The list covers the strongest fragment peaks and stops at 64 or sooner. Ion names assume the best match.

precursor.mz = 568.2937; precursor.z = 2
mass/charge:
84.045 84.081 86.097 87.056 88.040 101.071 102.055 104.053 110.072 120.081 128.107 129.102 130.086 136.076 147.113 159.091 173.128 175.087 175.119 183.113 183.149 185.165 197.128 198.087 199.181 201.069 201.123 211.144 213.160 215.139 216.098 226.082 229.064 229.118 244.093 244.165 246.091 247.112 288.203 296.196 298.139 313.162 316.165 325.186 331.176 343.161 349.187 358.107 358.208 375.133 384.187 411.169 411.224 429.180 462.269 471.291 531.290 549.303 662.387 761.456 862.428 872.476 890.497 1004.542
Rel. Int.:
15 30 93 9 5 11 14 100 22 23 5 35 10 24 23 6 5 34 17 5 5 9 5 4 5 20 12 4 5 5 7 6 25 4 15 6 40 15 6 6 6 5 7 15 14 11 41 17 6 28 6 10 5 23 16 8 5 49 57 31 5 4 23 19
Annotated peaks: 175.119 (y1) | 288.203 (y2) | 462.269 (y4) | 890.497 (y8) | 1004.542 (y9) | 246.091 (b2) | 358.208 (y3-NH3) | 872.476 (y8-H2O) | 229.064 (b2-NH3) | 429.180 (b4-NH3) | 86.097 (Imm-L/I) | 87.056 (Imm-N) | 88.040 (Imm-D) | 104.053 (Imm-M)
Proposed peptides:
1) MNTVLDSSLR | confident, 98%
PTMs: none
Theoretical neutral mass: 1134.5703 Da
Precursor mass error: +2.2 ppm
Matched intensity: 35%
Cleavages seen: 5 of 9
Protein match: Uncharacterized protein (Gm19654, Q8BQ58)
Residues: 1-10
Species: Mus musculus
Measured neutral mass: 1134.573 Da
Order not fixed by the main ion series: T3-D6

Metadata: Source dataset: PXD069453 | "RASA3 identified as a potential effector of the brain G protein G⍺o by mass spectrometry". Species sampled: Mus musculus. Experimental condition: material: whole brain lysate immunoprecipitate; treatment: anti-Gαo IP, GDP; dose: 100 µM nucleotide; extract: gel plug in-gel tryptic digest. Digestion protease: trypsin. The measurements were made on Q Exactive Plus.